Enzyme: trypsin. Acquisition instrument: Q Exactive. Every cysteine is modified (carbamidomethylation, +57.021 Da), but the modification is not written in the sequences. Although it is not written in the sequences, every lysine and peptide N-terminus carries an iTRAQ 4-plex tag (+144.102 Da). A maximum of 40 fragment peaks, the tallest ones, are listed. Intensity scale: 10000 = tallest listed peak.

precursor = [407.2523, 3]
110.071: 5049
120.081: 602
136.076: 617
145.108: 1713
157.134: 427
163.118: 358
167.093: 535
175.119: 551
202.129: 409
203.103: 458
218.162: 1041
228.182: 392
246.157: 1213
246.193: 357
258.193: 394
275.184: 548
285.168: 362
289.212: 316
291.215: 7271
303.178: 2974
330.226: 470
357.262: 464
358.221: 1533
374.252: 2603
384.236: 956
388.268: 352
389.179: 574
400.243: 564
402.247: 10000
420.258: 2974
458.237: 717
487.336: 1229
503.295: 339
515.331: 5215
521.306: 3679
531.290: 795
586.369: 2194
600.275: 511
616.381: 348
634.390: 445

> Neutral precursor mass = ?
The value is 1218.735 Da, the product of (m/z − 1.00728) and 3.

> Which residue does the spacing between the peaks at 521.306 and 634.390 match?
The match is leucine or isoleucine (L/I): gap 113.084, residue mass 113.084.

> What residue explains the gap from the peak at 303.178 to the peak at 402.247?
Difference 99.069, in line with valine (V) (residue mass 99.068).

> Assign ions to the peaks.
  402.247 b3
  291.215 y1
  515.331 b4
  521.306 y3
  303.178 b2
  420.258 y2
  374.252 a3
  586.369 b5
  145.108 intact tag
  487.336 a4
  384.236 b3-H2O
  275.184 a2
  634.390 y4
  202.129 b1
  285.168 b2-H2O
  616.381 y4-H2O
  503.295 y3-H2O

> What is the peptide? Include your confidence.
GTVLALTEK, probability 99%

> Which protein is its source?
Thioredoxin domain-containing protein 5 (Txndc5, Q91W90), residues 307 to 315.

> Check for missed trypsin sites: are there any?
Missed cleavages: none.